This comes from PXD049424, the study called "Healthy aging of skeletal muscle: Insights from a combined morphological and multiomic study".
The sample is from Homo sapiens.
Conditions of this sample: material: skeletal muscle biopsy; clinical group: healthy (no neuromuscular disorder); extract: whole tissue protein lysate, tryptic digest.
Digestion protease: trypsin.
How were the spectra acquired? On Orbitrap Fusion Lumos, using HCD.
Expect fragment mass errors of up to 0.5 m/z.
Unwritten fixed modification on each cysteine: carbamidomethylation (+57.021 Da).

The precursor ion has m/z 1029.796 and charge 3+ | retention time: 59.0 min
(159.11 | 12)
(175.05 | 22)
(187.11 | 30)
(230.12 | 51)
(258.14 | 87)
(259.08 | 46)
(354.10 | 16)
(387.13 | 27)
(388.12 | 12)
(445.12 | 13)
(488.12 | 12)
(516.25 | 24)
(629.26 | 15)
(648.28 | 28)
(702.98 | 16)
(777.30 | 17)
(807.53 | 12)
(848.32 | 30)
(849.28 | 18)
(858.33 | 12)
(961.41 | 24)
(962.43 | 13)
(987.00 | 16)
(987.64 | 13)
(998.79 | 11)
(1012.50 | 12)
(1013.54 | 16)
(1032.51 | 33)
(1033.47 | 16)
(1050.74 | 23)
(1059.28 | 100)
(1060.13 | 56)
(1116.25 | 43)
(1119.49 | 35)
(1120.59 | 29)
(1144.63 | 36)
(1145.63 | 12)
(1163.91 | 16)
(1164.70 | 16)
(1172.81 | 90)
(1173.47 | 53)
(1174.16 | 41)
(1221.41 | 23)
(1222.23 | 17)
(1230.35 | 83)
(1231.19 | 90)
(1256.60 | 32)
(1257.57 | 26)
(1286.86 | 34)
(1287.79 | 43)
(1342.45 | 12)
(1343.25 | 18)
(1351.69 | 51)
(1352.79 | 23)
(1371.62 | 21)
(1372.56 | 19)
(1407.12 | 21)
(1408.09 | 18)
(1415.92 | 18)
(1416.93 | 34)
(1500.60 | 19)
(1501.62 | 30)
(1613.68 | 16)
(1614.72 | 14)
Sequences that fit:
#1 AWEELDGGLGSCQALEDHSALAETQEDR (prob. 99%)
Modified residues: only the fixed ones
Chemical formula: C127H195N37O51S
Calculated monoisotopic mass: 3086.3523 Da
Cleavages seen: 19 of 27
Protein: Junctional sarcoplasmic reticulum protein 1 (JSRP1, Q96MG2)
Location: 7-34
Order not fixed by the main ion series: A1-W2, G10-S11, C12-A14, T24-D27
Peak identities: 175.05 [y1]; 648.28 [y5]; 777.30 [y6]; 848.32 [y7]; 961.41 [y8]; 1032.51 [y9]; 1119.49 [y10]; 1256.60 [y11]; 1371.62 [y12]; 1500.60 [y13]; 1613.68 [y14]; 807.53 [y14^2+]; 987.00 [y17^2+]; 1059.28 [y19^2+]; 1172.81 [y22^2+]; 1230.35 [y23^2+]; 1286.86 [y24^2+]; 1415.92 [y26^2+]; 258.14 [b2]; 387.13 [b3]; 516.25 [b4]; 629.26 [b5]; 858.33 [b8]; 230.12 [a2]; 159.11 [Imm-W]; 849.28 [y7 iso1]; 962.43 [y8 iso1]; 1033.47 [y9 iso1]; 1257.57 [y11 iso1]; 1372.56 [y12 iso1]; 1614.72 [y14 iso1]